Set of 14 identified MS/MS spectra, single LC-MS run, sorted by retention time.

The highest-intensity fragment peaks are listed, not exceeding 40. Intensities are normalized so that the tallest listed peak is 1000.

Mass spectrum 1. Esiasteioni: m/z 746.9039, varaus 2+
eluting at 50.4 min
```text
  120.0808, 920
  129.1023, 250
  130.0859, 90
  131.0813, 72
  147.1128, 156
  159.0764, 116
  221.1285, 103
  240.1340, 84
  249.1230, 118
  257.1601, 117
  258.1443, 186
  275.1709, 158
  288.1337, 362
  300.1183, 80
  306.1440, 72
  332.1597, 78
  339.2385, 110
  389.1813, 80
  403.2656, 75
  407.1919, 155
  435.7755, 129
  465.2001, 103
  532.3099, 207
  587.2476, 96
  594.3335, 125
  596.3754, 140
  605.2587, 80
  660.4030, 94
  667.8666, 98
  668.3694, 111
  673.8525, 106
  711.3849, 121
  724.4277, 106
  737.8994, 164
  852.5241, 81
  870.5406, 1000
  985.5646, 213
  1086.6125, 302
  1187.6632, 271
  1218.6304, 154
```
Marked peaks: y1 +K 147.1128; y2 +Q 275.1709; y3 +K 403.2656; y4 +E 532.3099; y5 +K 660.4030; y7 +PL 870.5406; y7(2+) 435.7755; y8 +D 985.5646; y9 +T 1086.6125; y10 +T 1187.6632; y10(2+) 594.3335; y11(2+) +F 667.8666; y12(2+) +S 711.3849; b2 +AS 159.0764; b3 +F 306.1440; b4 +T 407.1919; b11 1218.6304; b12(2+) +Q 673.8525; y1-H2O 129.1023; y1-NH3 130.0859; y2-H2O 257.1601; y2-NH3 258.1443; y7-H2O 852.5241; b3-H2O 288.1337; b4-H2O 389.1813; b6-H2O 605.2587; a2 131.0813; prec-H2O(2+) 737.8994; int(FT-CO) 221.1285; int(FT) 249.1230; int(PLK) 339.2385; int(FTTD) 465.2001; int(PLKEK) 596.3754; imm(F) 120.0808; y11(2+) iso1 668.3694
Peptide: ASFTTDPLKEKQK (0.99)
Bond coverage: 11 of 12
Neutral mass: 1491.793 Da

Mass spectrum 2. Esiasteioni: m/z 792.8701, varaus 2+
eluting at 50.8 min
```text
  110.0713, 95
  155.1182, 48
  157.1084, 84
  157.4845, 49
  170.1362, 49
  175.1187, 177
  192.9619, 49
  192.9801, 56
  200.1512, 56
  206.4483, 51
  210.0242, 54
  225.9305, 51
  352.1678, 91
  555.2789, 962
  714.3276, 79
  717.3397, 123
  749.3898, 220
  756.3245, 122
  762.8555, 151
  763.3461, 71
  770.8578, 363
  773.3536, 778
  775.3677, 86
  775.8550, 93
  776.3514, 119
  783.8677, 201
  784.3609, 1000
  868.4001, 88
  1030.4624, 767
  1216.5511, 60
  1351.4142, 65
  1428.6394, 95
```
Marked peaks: y1 +R 175.1187; y4 +WHG 555.2789; y7 +TPD 868.4001; y12 1428.6394; b6 717.3397; b9 +TPD 1030.4624; b10 +W 1216.5511; y1-H2O 157.1084; y3-NH3 352.1678; a2 200.1512; prec-H2O(2+) 783.8677; prec-NH3(2+) 784.3609; imm(H) 110.0713
Peptide: RATMQETPDWHGR (0.90)
Bond coverage: 5 of 12
Neutral mass: 1583.726 Da

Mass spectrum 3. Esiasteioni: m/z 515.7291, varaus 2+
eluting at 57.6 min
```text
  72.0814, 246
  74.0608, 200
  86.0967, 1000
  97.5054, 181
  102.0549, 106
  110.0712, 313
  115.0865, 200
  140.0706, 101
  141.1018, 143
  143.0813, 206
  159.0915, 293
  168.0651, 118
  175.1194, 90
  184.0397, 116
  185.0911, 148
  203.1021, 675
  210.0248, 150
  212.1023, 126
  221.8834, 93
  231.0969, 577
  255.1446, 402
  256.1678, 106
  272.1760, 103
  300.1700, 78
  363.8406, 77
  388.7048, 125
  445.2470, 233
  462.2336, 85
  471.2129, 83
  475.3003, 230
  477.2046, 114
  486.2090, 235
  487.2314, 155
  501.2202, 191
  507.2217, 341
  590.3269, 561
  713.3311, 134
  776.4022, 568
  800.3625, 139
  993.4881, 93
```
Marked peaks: y2 +HV 255.1446; y4 +TM 487.2314; y6 +PE 713.3311; y7 +S 800.3625; b2 +TE 231.0969; a1 74.0608; a2 203.1021; prec-NH3(2+) 507.2217; imm(V) 72.0814; imm(E) 102.0549; imm(H) 110.0712
Peptide: TESPETMHV (0.99)
Bond coverage: 4 of 8
Neutral mass: 1029.444 Da

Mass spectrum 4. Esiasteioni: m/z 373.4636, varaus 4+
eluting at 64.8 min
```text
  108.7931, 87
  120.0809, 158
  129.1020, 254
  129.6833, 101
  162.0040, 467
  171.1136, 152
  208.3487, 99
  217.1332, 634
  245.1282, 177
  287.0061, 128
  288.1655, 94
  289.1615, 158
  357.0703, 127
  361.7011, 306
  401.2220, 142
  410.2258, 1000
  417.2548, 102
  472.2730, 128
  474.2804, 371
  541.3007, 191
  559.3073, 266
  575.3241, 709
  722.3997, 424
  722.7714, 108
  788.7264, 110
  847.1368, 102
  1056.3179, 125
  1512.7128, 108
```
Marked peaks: y3 +GGR 289.1615; y4 +K 417.2548; y5 +G 474.2804; y6 +T 575.3241; y6(2+) 288.1655; y7 +F 722.3997; y7(2+) 361.7011; y8(2+) +P 410.2258; b4 472.2730; b5 +S 559.3073; y8-H2O(2+) 401.2220; b5-H2O 541.3007; int(PF-CO) 217.1332; int(PF) 245.1282; imm(F) 120.0809
Peptide: KTLESLPFTGKGGR (0.99)
Bond coverage: 8 of 13
Neutral mass: 1489.825 Da

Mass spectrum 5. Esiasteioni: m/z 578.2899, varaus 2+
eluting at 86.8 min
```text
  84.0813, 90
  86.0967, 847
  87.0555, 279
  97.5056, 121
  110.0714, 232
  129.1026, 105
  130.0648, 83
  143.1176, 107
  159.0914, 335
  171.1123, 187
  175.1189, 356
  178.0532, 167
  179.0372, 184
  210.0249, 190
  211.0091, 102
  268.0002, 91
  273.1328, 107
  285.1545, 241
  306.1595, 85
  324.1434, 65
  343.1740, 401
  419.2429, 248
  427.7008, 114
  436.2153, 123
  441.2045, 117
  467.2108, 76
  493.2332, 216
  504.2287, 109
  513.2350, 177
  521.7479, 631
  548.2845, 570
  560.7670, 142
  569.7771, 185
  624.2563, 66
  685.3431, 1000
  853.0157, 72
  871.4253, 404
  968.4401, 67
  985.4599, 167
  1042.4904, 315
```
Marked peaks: y1 +R 175.1189; y2 +M 306.1595; y3 +L 419.2429; y4 +E 548.2845; y5 +H 685.3431; y5(2+) 343.1740; y6 +W 871.4253; y6(2+) 436.2153; y7 +N 985.4599; y7(2+) 493.2332; y8 +G 1042.4904; y8(2+) 521.7479; b2 +IG 171.1123; b3 +N 285.1545; y6-NH3(2+) 427.7008; y7-NH3 968.4401; y8-NH3(2+) 513.2350; a2 143.1176; prec-NH3(2+) 569.7771; int(WH) 324.1434; imm(L/I) 86.0967; imm(N) 87.0555; imm(H) 110.0714; imm(W) 159.0914
Peptide: IGNWHELMR (0.99)
Bond coverage: 8 of 8
Neutral mass: 1154.565 Da

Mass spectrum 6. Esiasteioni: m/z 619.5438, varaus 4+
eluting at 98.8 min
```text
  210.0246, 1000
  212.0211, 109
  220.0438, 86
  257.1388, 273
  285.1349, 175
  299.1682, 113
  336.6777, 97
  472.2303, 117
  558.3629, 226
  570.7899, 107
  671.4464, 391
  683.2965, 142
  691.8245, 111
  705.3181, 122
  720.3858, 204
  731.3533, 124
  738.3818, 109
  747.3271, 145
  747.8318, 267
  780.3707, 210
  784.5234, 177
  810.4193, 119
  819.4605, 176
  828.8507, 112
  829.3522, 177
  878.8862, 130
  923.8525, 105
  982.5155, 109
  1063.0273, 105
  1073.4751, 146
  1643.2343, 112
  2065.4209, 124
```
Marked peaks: y6 720.3858; y7 +V 819.4605; y8 +Y 982.5155; b2 +HF 285.1349; b9 1073.4751; b11(2+) +YE 683.2965; b12(2+) +Q 747.3271; b13(2+) +Y 828.8507; a2 257.1388; b13(2+) iso1 829.3522
Peptide: HFTAEERAMYEQYVKEQTSK (0.90)
Bond coverage: 6 of 19
Neutral mass: 2474.146 Da

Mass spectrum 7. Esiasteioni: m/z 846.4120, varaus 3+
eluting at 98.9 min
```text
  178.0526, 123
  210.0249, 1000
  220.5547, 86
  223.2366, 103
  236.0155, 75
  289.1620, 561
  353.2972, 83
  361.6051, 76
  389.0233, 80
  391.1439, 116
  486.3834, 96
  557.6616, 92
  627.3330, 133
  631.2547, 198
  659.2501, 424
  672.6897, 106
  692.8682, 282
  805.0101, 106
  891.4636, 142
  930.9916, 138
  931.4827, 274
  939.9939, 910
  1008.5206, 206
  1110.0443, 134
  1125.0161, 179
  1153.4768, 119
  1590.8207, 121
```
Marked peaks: y2 +NR 289.1620; y12(2+) 692.8682; y16(2+) 891.4636; y17(2+) +P 939.9939; y18(2+) +H 1008.5206; b4 391.1439; b6 +MH 659.2501; b11 1153.4768; b21(2+) 1125.0161; y17-H2O(2+) 930.9916; y17-NH3(2+) 931.4827
Peptide: GMMAMHPPGKDGLLMPDRVVDNR (0.90)
Bond coverage: 6 of 22
Neutral mass: 2536.214 Da

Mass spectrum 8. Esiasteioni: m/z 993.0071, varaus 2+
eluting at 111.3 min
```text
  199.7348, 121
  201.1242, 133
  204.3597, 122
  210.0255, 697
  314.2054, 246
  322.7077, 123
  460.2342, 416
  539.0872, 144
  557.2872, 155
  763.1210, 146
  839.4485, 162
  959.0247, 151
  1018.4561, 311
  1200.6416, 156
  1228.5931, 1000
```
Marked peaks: y4 460.2342; y10 1018.4561; y12 +PL 1228.5931; b2 +SL 201.1242; b3 +L 314.2054
Peptide: SLLVENTPLPTSSADGPMR (0.90)
Bond coverage: 5 of 18
Neutral mass: 1984.000 Da

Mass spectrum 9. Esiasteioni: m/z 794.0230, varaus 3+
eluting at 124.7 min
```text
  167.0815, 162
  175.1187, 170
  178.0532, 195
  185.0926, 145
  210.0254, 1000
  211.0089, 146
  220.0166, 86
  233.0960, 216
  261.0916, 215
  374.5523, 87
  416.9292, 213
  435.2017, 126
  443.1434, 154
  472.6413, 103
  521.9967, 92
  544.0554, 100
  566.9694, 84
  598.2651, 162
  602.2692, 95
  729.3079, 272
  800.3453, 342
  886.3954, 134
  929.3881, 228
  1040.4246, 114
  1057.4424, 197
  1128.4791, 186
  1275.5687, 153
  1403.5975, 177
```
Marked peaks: y1 +R 175.1187; y3 +ME 435.2017; y4 +Y 598.2651; y5 +M 729.3079; y6 +A 800.3453; y7 +E 929.3881; y8 +Q 1057.4424; y9 +A 1128.4791; y10 +F 1275.5687; y11 +Q 1403.5975; b2 +EM 261.0916; y8-NH3 1040.4246; y14-NH3(2+) 886.3954; a2 233.0960
Peptide: EMMSIQEKQFAQEAMYMER (0.99)
Bond coverage: 11 of 18
Neutral mass: 2379.047 Da

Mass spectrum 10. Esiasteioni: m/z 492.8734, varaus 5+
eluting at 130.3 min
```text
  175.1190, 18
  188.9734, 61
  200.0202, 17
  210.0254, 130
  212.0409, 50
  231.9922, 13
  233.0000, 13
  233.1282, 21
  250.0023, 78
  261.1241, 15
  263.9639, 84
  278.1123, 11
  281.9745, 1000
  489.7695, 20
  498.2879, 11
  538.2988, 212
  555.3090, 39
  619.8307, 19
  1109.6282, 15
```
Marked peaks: y1 +R 175.1190; y7(2+) 489.7695; y8(2+) +P 538.2988; y9(2+) +Y 619.8307; b9(2+) 498.2879; b10(2+) +N 555.3090
Peptide: GKVPHSLIYNIYPYLEEIRR (0.90)
Bond coverage: 6 of 19
Neutral mass: 2459.331 Da

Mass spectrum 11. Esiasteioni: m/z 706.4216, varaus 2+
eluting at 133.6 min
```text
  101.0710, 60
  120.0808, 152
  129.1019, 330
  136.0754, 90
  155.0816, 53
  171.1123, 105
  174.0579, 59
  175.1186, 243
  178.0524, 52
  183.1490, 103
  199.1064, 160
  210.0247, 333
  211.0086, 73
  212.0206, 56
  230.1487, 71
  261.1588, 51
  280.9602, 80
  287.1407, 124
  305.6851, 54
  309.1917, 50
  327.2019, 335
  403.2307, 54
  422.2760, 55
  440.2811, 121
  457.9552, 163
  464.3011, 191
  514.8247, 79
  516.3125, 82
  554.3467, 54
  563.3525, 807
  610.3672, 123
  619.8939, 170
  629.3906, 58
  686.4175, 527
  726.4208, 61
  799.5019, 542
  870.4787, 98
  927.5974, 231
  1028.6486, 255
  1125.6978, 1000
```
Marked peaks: y1 +R 175.1186; y3 +VE 403.2307; y4 +L 516.3125; y5 +L 629.3906; y6 +G 686.4175; y7 +L 799.5019; y8 +K 927.5974; y8(2+) 464.3011; y9 +T 1028.6486; y9(2+) 514.8247; y10 +P 1125.6978; y10(2+) 563.3525; y11(2+) +L 619.8939; b1 +(ac)-M 174.0579; b2 +L 287.1407; b6 726.4208; y10-H2O(2+) 554.3467; int(LG) 171.1123; int(PT) 199.1064; int(TK) 230.1487; int(PTK-H2O) 309.1917; int(PTK) 327.2019
Peptide: (ac)-MLPTKLGLLVER (0.99)
Bond coverage: 10 of 11
Neutral mass: 1410.829 Da

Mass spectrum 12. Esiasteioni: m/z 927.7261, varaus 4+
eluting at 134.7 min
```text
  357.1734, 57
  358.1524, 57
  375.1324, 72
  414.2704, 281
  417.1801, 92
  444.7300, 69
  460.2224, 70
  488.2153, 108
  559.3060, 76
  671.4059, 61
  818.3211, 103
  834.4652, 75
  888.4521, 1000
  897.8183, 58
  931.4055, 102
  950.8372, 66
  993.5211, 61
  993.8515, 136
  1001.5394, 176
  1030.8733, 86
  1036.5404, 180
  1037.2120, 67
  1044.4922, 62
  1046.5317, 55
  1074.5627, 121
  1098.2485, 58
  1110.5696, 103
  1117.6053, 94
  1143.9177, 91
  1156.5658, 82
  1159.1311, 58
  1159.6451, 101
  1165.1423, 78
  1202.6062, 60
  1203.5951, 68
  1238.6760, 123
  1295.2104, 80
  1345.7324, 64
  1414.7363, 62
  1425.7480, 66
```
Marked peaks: y8 888.4521; y8(2+) 444.7300; y9 +L 1001.5394; y21(2+) 1165.1423; y22(2+) +F 1238.6760; y23(2+) +L 1295.2104; y24(2+) +T 1345.7324; y25(2+) +C(cam) 1425.7480; y25(3+) 950.8372; y26(3+) +Q 993.5211; y27(3+) +E 1036.5404; b4 417.1801; b5 +A 488.2153; a5 460.2224; int(GMDA) 375.1324; y26(3+) iso1 993.8515
Peptide: LGMDAIEQC(cam)TLFSELRPGGLLYNKLPSSQNVTR (0.90)
Bond coverage: 11 of 32
Neutral mass: 3706.875 Da

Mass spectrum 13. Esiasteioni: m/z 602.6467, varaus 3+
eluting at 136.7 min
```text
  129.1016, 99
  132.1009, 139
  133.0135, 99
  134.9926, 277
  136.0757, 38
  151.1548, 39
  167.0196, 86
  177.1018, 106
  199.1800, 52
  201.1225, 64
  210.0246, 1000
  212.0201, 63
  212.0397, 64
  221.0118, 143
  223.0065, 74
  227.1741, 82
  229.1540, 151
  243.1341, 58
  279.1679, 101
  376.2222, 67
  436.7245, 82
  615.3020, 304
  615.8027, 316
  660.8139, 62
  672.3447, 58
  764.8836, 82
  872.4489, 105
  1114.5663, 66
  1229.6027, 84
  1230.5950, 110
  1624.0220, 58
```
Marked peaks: y1 +I 132.1009; y2 +F 279.1679; b7 872.4489; b7(2+) 436.7245; b9 +LE 1114.5663; b10 +D 1229.6027; b10(2+) 615.3020; b10(2+) iso1 615.8027
Peptide: KRTDEELLEDLQGFI (0.90)
Bond coverage: 5 of 14
Neutral mass: 1804.918 Da

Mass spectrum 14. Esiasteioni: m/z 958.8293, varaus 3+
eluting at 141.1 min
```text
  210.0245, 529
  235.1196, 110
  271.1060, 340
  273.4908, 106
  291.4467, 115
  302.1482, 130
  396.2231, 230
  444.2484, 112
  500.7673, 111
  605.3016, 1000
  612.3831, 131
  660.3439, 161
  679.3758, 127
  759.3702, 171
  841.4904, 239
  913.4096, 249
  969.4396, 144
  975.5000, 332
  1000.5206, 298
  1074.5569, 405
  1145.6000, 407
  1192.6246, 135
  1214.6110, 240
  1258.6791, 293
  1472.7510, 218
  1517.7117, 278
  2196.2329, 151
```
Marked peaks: y8 975.5000; y9 +V 1074.5569; y10 +A 1145.6000; y11 +L 1258.6791; y12(2+) +V 679.3758; b5 605.3016; b7 +PG 759.3702; b9 +LQ 1000.5206; b9(2+) 500.7673; b11 +VD 1214.6110; b14 +GMD 1517.7117; int(PGLQ) 396.2231
Peptide: RGDYIPGLQVDGMDVLAVQEGTRWAK (0.90)
Bond coverage: 9 of 25
Neutral mass: 2873.466 Da

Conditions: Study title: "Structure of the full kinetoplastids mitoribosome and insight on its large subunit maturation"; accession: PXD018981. The study covers Leishmania tarentolae and Trypanosoma cruzi cruzi. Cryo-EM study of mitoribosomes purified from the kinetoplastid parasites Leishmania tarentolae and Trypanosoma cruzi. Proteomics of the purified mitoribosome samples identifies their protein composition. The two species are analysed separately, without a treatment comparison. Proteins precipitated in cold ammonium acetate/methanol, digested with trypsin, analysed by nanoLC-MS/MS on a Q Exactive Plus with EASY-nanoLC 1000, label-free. The enzyme used for digestion was trypsin.